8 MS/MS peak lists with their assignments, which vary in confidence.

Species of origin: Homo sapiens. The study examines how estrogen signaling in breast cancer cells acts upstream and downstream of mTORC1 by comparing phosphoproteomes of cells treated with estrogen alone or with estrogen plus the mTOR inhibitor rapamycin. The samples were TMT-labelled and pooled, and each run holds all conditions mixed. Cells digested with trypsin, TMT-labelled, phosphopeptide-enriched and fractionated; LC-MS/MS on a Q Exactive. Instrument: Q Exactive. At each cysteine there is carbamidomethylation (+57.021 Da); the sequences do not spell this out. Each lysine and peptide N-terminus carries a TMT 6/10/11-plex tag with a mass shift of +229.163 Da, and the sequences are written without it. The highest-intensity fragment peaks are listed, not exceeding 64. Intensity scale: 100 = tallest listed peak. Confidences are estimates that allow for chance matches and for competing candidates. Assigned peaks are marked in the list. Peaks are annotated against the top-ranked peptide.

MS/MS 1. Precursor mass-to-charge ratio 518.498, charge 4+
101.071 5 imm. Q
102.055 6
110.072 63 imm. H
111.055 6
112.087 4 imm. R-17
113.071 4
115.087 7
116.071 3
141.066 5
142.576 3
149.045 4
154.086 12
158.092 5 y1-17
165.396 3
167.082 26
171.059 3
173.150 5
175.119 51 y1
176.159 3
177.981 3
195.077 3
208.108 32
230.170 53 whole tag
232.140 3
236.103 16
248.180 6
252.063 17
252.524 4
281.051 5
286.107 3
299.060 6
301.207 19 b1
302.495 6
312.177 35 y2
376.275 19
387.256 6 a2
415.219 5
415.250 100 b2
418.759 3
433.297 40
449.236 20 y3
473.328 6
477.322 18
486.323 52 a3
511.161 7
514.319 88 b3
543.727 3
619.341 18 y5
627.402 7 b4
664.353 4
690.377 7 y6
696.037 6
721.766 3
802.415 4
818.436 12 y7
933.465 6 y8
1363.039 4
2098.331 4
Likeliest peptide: ANVLSS(ph)PCDQAGLHHR
Est. probability: 80%
Close rivals: ANVLS(ph)SPCDQAGLHHR (20%)
Species: Homo sapiens

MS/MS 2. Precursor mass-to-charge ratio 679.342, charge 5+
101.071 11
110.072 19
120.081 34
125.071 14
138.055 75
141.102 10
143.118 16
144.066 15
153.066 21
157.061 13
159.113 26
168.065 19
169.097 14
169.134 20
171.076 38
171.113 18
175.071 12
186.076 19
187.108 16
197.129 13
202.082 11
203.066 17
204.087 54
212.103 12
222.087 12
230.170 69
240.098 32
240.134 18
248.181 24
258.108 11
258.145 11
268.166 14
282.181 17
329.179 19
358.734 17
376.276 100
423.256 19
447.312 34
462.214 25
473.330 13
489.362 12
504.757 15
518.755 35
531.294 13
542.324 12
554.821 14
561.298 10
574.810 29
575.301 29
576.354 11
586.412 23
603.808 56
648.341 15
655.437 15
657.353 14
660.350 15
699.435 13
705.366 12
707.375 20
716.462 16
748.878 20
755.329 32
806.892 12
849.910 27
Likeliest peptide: unknown

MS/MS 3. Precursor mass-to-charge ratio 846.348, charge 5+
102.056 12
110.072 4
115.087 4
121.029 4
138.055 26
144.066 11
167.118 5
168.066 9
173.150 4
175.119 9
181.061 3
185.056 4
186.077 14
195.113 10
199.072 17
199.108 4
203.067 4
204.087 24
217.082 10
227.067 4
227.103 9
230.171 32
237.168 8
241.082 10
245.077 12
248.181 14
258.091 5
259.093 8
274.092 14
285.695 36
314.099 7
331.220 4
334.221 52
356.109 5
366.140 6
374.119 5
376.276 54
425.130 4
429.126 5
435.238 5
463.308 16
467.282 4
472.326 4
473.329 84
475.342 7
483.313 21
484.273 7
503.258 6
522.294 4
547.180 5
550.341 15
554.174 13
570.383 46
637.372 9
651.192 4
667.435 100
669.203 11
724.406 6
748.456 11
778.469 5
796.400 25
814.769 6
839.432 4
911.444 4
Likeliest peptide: not identified

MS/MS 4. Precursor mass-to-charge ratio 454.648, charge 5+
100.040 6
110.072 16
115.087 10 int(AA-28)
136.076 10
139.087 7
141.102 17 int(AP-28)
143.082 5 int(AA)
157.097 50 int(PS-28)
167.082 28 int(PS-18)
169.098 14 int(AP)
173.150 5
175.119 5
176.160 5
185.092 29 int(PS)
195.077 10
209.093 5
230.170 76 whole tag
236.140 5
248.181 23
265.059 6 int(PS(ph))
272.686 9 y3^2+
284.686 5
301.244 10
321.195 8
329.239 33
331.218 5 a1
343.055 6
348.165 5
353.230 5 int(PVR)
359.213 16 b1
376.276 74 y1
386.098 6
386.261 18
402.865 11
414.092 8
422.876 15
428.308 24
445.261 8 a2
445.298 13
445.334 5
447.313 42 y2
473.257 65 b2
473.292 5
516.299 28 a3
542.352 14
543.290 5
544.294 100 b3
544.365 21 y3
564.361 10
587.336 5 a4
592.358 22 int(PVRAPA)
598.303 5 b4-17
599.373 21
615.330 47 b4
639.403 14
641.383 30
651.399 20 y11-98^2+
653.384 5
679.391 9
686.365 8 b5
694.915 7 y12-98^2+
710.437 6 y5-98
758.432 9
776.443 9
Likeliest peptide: ENAAAPSPVRAPAPS(ph)PAK
Est. probability: 90%
Close rivals: ENAAAPS(ph)PVRAPAPSPAK (10%)
Modifications: phosphorylation on S15
Elemental formula: C91[13C]8H164N25[15N]2O31P
Share of listed intensity explained: 65%
Species: Homo sapiens
Residues the ladder does not order: P6-S15

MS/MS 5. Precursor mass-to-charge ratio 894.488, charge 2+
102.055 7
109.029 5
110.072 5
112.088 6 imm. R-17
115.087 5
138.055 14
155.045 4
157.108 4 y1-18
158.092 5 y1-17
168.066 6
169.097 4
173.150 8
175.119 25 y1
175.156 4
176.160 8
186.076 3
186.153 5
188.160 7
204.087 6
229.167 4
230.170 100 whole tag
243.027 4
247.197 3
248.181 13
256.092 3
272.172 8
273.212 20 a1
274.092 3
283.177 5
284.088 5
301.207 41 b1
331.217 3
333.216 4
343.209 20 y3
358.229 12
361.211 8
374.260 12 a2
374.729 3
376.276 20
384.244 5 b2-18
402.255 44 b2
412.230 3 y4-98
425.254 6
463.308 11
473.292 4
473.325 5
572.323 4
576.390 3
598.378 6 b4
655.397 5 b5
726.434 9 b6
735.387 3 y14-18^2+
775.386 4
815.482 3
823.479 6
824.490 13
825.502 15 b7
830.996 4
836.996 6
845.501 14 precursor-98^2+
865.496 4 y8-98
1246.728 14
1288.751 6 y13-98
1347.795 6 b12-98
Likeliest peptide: ATPVGAVPIRSS(ph)PAR
Est. probability: 95%
Close rivals: ATPVGAVPIRS(ph)SPAR (5%)
Modifications: phosphorylation on S12
Elemental formula: C72[13C]4H132N22[15N]O24P
Share of listed intensity explained: 56%
Species: Homo sapiens
Residues the ladder does not order: P3-V4, P8-S12, P13-A14

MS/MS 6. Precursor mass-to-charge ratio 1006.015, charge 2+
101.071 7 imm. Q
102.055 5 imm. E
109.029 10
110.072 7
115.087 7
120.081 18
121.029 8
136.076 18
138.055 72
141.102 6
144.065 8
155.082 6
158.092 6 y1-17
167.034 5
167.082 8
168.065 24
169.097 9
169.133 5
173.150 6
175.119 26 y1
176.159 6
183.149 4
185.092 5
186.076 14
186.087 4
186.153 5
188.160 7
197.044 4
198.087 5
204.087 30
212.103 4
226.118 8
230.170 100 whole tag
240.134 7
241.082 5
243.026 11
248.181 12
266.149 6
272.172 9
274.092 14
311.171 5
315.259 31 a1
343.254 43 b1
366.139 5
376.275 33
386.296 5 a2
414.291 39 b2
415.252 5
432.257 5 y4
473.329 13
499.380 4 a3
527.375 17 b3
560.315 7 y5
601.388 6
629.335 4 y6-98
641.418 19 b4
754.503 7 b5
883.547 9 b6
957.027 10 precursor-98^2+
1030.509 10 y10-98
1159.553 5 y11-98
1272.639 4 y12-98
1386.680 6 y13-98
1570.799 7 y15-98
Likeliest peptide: IALNLEGCALS(ph)QGSLR
Est. probability: 98%
Modifications: phosphorylation on S11
Elemental formula: C79[13C]4H145N23[15N]O29PS
Share of listed intensity explained: 46%
Species: Homo sapiens
Residues the ladder does not order: G7-S11, G13-L15

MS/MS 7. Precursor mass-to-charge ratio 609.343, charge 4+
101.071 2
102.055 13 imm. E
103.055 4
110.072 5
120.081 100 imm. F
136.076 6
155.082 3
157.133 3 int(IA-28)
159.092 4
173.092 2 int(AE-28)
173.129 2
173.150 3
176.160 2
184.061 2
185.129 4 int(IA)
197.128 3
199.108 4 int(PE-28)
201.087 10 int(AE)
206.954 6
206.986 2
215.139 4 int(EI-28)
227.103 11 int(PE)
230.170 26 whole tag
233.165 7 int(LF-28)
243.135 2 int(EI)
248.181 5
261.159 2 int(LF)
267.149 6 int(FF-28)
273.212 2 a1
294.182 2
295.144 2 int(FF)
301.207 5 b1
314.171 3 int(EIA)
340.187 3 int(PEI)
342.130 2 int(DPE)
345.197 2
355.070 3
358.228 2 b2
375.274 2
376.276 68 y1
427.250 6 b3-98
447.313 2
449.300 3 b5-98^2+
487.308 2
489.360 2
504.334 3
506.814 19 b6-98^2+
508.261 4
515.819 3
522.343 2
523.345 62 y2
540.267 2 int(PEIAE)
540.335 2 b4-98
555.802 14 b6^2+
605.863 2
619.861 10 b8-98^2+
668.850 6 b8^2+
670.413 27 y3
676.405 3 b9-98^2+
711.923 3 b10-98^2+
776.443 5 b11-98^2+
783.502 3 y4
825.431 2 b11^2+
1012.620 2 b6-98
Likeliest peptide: AGS(ph)LKDPEIAELFFK with an M+2 precursor
Est. probability: 99%
Modifications: phosphorylation on S3
Elemental formula: C102[13C]12H182N20[15N]3O32P
Share of listed intensity explained: 85%
Species: Homo sapiens
Residues the ladder does not order: S3-D6, P7-E8, I9-E11

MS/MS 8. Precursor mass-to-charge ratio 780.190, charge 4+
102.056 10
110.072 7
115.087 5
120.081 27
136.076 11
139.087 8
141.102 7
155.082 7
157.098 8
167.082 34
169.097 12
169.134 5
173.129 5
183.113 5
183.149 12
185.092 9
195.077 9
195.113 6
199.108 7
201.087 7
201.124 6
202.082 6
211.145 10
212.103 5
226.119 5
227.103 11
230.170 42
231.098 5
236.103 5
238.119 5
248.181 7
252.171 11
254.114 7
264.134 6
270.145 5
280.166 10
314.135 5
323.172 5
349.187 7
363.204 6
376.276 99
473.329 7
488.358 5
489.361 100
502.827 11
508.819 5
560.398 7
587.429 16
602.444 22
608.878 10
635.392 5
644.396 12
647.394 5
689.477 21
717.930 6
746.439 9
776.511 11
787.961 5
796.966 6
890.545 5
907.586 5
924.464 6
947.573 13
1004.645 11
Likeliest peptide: no confident match